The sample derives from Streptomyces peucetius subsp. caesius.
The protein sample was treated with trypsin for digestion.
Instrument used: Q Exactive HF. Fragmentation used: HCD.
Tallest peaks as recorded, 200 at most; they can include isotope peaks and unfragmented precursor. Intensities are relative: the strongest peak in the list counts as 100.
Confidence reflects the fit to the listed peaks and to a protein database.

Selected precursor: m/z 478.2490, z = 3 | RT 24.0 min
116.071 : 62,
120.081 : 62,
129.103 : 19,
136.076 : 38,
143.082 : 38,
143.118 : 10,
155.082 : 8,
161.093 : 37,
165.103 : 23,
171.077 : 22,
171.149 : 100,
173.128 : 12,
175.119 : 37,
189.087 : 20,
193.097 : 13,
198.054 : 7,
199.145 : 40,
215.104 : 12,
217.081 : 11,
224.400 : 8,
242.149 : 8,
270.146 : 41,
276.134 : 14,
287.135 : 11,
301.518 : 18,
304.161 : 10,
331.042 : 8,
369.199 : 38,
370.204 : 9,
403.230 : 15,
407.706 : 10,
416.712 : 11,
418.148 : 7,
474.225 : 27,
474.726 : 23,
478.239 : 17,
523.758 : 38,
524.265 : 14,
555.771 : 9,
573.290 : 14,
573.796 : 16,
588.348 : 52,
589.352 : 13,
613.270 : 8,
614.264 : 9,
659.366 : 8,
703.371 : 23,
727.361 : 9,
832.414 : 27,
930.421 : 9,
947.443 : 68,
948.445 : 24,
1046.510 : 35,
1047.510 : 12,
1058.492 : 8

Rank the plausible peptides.
STVVVDEDGKVER (confidence 99%)

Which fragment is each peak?
171.149 [VV-CO internal], 947.443 [y(8)], 588.348 [y(5)], 270.146 [b(3)-H2O], 199.145 [VV internal], 523.758 [y(9) 2+], 175.119 [y(1)], 161.093 [a(2)], 1046.510 [y(9)], 832.414 [y(7)], 474.225 [y(8) 2+], 948.445 [y(8) isotope], 703.371 [y(6)], 474.726 [y(8) 2+ isotope], 171.077 [b(2)-H2O], 189.087 [b(2)], 573.796 [y(10) 2+ isotope], 403.230 [y(3)], 524.265 [y(9) 2+ isotope], 573.290 [y(10) 2+], 589.352 [y(5) isotope], 215.104 [VD internal], 1047.510 [y(9) isotope], 416.712 [y(7) 2+], 287.135 [y(2)-NH3], 407.706 [y(7)-H2O 2+], 304.161 [y(2)], 930.421 [y(8)-NH3]

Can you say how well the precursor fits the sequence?
Expected m/z 478.2475; deviation +3.2 ppm.

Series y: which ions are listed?
y1, y2, y3, y5, y6, y7, y8, y9 and y10.

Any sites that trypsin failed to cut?
After K10; 1 in total.